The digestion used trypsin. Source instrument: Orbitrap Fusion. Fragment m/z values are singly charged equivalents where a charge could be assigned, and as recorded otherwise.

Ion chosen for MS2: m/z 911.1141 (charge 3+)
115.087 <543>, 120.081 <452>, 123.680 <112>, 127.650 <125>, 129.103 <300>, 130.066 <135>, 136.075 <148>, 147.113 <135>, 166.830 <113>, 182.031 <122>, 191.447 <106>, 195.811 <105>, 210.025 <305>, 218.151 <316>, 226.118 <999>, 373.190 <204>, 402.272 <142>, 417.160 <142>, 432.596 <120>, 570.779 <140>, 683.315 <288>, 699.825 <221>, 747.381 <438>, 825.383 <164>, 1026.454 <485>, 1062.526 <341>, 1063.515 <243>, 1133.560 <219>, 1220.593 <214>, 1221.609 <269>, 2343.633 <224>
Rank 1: DIAM[Oxidation]HVAASNPQFLSASEVSEEAIAK 0.90
Calculated monoisotopic mass: 2730.3171 Da | Error: +1.2 ppm | Cleavages seen: 11 of 25 | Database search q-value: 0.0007
Matched peaks: int PQ 226.118, b10 1026.454, immonium F 120.081, y7 747.381, y10 1062.526, y2 218.151, y1-H2O 129.103, b6 683.315, b13 2+ 699.825, y11 1133.560, y12 1220.593, b8 825.383, y4 402.272, int SEEA 417.160, y1 147.113